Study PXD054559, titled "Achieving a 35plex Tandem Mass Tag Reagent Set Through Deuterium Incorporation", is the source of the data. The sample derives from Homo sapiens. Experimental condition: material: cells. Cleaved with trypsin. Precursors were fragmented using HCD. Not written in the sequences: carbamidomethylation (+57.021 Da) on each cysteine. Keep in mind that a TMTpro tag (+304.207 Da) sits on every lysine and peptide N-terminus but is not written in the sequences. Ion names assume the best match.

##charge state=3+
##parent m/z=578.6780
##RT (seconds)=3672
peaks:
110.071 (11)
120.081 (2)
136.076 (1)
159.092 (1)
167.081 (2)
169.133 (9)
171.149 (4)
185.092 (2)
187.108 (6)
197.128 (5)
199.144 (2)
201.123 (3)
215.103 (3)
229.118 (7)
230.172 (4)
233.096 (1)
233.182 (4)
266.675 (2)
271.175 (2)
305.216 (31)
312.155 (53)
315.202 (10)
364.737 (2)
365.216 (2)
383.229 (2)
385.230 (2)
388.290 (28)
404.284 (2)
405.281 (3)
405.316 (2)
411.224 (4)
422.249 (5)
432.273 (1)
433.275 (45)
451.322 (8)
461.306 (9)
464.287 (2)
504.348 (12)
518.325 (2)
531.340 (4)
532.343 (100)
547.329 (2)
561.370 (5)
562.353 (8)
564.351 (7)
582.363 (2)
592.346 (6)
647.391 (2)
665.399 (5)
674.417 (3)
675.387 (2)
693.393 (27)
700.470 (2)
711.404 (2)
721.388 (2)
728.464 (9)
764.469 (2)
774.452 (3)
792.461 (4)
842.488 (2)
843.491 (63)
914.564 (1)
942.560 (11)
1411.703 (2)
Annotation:
y1 +K: 451.322
y2 +M: 582.363
y3 +E(-18.01): 693.393
y4 +V: 792.461
b1 +Q: 433.275
b2 +V: 532.343
b4 +PV: 728.464
b5 +D: 843.491
b6 +V: 942.560
y2-H2O: 564.351
y3-H2O: 675.387
y4-H2O: 774.452
a1: 405.281
a2: 504.348
a4: 700.470
a6: 914.564
int(VP-CO): 169.133
int(VV-CO): 171.149
int(VD-CO): 187.108
int(VP): 197.128
int(VV): 199.144
int(VD): 215.103
int(PVD): 312.155
int(VPVD): 411.224
whole tag: 305.216
Possible sequences:
1) QVPVDVVE(-18.01)MK (confidence 80%)
Measured neutral mass: 1733.012 Da